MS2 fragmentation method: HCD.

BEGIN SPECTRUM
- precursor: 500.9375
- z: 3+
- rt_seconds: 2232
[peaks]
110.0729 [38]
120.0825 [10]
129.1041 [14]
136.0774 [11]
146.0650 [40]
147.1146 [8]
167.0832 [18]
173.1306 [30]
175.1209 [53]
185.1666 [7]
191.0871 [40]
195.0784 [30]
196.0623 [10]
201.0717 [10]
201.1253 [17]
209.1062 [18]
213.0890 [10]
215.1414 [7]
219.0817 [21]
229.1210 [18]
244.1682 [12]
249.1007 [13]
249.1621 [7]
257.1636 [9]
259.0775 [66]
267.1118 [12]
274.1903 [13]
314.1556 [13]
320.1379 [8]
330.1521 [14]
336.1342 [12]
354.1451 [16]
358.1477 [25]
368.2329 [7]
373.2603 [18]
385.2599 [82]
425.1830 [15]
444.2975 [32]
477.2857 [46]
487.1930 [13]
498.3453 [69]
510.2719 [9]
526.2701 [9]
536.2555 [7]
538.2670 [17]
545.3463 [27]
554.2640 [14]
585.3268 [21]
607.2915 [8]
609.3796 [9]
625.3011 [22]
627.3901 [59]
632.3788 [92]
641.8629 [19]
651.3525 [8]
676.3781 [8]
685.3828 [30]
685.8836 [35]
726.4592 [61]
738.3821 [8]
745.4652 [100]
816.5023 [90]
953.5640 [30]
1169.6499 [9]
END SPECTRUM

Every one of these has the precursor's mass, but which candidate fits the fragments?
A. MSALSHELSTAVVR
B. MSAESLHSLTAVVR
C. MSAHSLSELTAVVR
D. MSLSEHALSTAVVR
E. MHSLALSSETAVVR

Selected: D, MSLSEHALSTAVVR. b and y ions matched: 11 for A, 9 for B, 9 for C, 15 for D and 6 for E.

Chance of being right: 0.99
Ion assignments:
110.0729,imm. H
173.1306,internal-SL-CO
175.1209,y1
191.0871,a2
201.0717,b2-H2O
201.1253,internal-SL
209.1062,internal-HA
219.0817,b2
249.1007,internal-EH-H2O
257.1636,y2-NH3
267.1118,internal-EH
274.1903,y2
314.1556,b3-H2O
336.1342,internal-SEH-H2O
354.1451,internal-SEH
373.2603,y3
425.1830,internal-SEHA
444.2975,y4
477.2857,y9^2
545.3463,y5
585.3268,y11^2
632.3788,y6
641.8629,y12^2
676.3781,y13-H2O^2
685.3828,y13^2
685.8836,y13^2 isotope
745.4652,y7
816.5023,y8
953.5640,y9
1169.6499,y11